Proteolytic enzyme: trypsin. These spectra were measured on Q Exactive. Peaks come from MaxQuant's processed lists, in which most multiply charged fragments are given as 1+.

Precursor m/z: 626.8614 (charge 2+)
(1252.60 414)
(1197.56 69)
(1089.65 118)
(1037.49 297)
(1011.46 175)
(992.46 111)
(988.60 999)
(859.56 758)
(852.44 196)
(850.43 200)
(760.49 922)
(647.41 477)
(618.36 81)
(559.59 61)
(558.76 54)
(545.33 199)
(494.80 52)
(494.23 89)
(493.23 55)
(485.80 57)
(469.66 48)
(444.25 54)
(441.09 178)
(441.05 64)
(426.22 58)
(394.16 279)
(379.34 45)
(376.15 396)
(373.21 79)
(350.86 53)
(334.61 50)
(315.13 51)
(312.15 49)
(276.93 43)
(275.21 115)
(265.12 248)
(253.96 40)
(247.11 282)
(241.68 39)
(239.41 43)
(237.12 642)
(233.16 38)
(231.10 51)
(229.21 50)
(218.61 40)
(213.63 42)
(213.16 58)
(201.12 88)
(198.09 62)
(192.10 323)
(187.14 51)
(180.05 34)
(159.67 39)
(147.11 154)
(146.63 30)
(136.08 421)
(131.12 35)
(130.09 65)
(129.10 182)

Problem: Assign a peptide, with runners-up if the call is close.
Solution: YTEVISTALKK [high]

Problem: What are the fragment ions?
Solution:
129.10 → y_1-H2O
130.09 → y_1-NH3
136.08 → imm. Y
147.11 → y_1
201.12 → internal IS
213.16 → internal VI
231.10 → internal TE
237.12 → a_2
247.11 → b_2-H2O
265.12 → b_2
275.21 → y_2
373.21 → internal ISTA
376.15 → b_3-H2O
394.16 → b_3
485.80 → y_9-H2O^2+
493.23 → b_4
494.80 → y_9^2+
545.33 → y_10^2+
647.41 → y_6
760.49 → y_7
859.56 → y_8
988.60 → y_9
1089.65 → y_10

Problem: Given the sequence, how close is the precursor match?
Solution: The m/z should be 626.8610 in theory, so the error is +0.6 ppm.